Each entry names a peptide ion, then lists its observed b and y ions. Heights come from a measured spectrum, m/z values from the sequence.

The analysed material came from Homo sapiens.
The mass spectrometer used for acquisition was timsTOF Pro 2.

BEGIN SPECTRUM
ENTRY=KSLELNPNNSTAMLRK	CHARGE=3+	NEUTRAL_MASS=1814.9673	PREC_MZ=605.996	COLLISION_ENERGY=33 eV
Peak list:
391.724/5556 (b7++)
403.731/8549 (y7++)
416.298/6474 (y3)
458.261/2802 (b4)
460.753/9853 (y8++)
547.338/7826 (y4)
549.283/2610 (b10++)
566.301/3767 (y10++)
571.345/2946 (b5)
618.376/5942 (y5)
623.322/9999 (y11++)
685.388/5410 (b6)
719.423/5556 (y6)
782.441/2463 (b7)
800.927/3188 (y14++)
806.455/531 (y7)
844.443/4008 (y15++)
896.484/5410 (b8)
920.498/2029 (y8)
1010.527/2270 (b9)
1034.541/3332 (y9)
1097.559/2610 (b10)
1131.594/3479 (y10)
1198.606/2319 (b11)
1269.643/3381 (b12)
END SPECTRUM

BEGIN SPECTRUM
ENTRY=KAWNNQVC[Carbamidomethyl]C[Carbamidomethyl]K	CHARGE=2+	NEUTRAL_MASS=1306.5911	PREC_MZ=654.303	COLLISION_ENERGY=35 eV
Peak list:
307.143/9999 (y2)
386.219/3999 (b3)
467.174/5234 (y3)
566.242/3000 (y4)
614.305/4057 (b5)
694.301/5585 (y5)
808.344/1588 (y6)
841.432/3589 (b7)
922.387/3647 (y7)
1001.462/2176 (b8)
1108.466/6586 (y8)
1179.503/2942 (y9)
END SPECTRUM

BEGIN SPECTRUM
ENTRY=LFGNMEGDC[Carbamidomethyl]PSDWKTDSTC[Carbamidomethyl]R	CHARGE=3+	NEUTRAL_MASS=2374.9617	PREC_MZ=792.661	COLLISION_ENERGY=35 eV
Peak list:
261.160/6576 (b2)
432.224/5888 (b4)
523.229/4453 (y4)
527.243/9999 (y8++)
563.265/6093 (b5)
628.272/4177 (y10++)
676.799/7465 (y11++)
692.307/1369 (b6)
739.304/5205 (y6)
756.814/3288 (y12++)
814.327/6918 (y13++)
842.838/4589 (y14++)
864.356/3152 (b8)
867.399/4108 (y7)
907.359/7533 (y15++)
972.880/5341 (y16++)
1024.386/5683 (b9)
1029.901/6918 (y17++)
1053.478/4589 (y8)
1058.412/6230 (y18++)
1131.946/4658 (y19++)
1168.505/1506 (y9)
END SPECTRUM

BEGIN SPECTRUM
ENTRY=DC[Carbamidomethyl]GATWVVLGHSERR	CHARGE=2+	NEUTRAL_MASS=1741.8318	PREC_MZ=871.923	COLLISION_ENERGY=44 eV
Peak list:
331.220/7758 (y2)
333.086/8656 (b3)
505.171/9999 (b5)
547.295/8803 (y4)
790.319/5971 (b7)
854.459/6865 (y7)
953.528/8207 (y8)
1052.596/1343 (y9)
1238.675/4030 (y10)
1283.584/5820 (b12)
1410.760/4775 (y12)
1412.626/8061 (b13)
1568.727/6269 (b14)
END SPECTRUM

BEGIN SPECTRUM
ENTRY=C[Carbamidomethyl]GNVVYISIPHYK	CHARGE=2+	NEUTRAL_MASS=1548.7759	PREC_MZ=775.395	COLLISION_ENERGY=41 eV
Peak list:
218.059/3986 (b2)
310.176/4050 (y2)
332.102/4431 (b3)
431.171/8100 (b4)
530.239/4113 (b5)
544.288/8163 (y4)
657.372/5000 (y5)
693.302/5507 (b6)
744.404/570 (y6)
806.387/4682 (b7)
857.488/5317 (y7)
893.419/5883 (b8)
1020.551/9999 (y8)
1119.620/5380 (y9)
1218.688/3164 (y10)
END SPECTRUM

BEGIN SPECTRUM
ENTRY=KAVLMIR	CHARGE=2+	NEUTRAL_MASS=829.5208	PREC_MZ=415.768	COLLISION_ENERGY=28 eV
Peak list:
288.203/1953 (y2)
299.208/2383 (b3)
412.292/1875 (b4)
419.243/2734 (y3)
532.328/4609 (y4)
631.396/7655 (y5)
702.433/9999 (y6)
END SPECTRUM

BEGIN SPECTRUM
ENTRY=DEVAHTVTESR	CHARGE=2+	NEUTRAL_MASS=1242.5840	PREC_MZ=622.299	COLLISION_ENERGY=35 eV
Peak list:
245.077/2336 (b2)
262.151/2391 (y2)
344.145/3098 (b3)
391.194/1033 (y3)
415.182/2934 (b4)
492.241/1440 (y4)
552.241/2527 (b5)
591.310/2854 (y5)
653.289/2827 (b6)
692.357/6957 (y6)
752.357/1332 (b7)
829.416/7529 (y7)
853.405/924 (b8)
900.453/9999 (y8)
982.448/1305 (b9)
999.522/1440 (y9)
1069.480/1440 (b10)
END SPECTRUM